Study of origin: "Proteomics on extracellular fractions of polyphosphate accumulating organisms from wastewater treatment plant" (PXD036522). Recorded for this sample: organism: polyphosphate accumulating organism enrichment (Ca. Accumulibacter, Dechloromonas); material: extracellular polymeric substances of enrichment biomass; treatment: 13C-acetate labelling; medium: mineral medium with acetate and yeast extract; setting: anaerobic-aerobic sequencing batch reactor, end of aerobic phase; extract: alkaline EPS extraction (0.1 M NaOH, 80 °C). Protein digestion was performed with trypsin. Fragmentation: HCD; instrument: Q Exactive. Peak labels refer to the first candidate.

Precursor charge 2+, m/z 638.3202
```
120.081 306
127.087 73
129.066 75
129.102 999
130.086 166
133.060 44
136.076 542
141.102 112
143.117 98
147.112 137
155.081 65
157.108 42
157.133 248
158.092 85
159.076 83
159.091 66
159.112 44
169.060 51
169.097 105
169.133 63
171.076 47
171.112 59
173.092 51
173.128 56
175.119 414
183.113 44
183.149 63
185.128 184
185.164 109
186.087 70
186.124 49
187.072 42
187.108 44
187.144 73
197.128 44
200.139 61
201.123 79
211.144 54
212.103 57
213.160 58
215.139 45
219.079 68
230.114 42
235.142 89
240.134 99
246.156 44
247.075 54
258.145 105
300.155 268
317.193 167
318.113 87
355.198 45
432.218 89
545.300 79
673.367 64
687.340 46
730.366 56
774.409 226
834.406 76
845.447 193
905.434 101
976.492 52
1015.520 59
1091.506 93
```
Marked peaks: 175.119 y1, 246.156 y2, 317.193 y3, 432.218 y4, 545.300 y5, 673.367 y6, 774.409 y7, 845.447 y8, 976.492 y9, 1091.506 y10, 185.128 b2, 300.155 b3, 157.108 y1-H2O, 158.092 y1-NH3, 157.133 a2, 318.113 int(ADM)
First choice: LADMATQIDAAR
Estimated confidence: 99%
Other candidates: -
Chemical formula: C52H90N16O19S
Mass error: -2.4 ppm
Explained intensity: 32%
Cleavages seen: 10 of 11
Measured neutral mass: 1274.626 Da
Order taken from the database: L1-A2